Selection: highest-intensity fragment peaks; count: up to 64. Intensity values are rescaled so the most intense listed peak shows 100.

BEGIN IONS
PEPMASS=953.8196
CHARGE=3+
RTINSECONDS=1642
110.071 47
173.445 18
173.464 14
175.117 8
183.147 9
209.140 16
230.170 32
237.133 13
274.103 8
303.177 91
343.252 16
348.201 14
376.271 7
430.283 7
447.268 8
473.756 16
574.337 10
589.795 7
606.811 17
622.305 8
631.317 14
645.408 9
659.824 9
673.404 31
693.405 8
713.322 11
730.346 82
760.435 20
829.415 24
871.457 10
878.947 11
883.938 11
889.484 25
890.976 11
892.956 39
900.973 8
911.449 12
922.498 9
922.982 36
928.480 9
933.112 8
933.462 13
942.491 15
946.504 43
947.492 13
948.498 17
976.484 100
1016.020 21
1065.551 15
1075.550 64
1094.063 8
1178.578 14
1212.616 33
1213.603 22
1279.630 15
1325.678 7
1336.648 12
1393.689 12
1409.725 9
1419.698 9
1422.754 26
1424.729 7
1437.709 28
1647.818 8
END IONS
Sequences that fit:
1) [TMT6plex]-ISSGVSEGMTTGTPIHVFVPNTDQR 99%
PTMs: a TMT 6/10/11-plex tag on the N-terminus | Molecular formula: C120[13C]4H200N33[15N]O41S | Precursor error: -2.3 ppm | Matched intensity: 77% | Cleavages seen: 19 of 24 | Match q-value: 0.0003 | Neutral mass: 2858.437 Da
Assignments: y1 at 175.117, y2 at 303.177, y6 at 730.346, y7 at 829.415, y8 at 976.484, y9 at 1075.550, y10 at 1212.616, y10 2+ at 606.811, y11 at 1325.678, y12 at 1422.754, b1 at 343.252, b2 at 430.283, b4 at 574.337, b5 at 673.404, b6 at 760.435, b7 at 889.484, b8 at 946.504, b10 at 1178.578, b11 at 1279.630, b12 at 1336.648, b13 at 1437.709, b15 at 1647.818, b16 2+ at 892.956, b17 2+ at 942.491, b18 2+ at 1016.020, b19 2+ at 1065.551, y6-NH3 at 713.322, b7-H2O at 871.457, b8-H2O at 928.480, b13-H2O at 1419.698, b16-H2O 2+ at 883.938, a5 at 645.408, int(HV-CO) at 209.140, int(HV) at 237.133, int(SEG) at 274.103, int(PIH) at 348.201, int(PIHV) at 447.268, int(PIHVFV) at 693.405, immonium H at 110.071, whole tag at 230.170

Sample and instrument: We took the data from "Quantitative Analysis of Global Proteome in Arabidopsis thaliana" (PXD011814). This one is from Arabidopsis thaliana. Sample conditions: material: seedling. Enzyme used for proteolysis: trypsin. These are HCD spectra acquired on Q Exactive.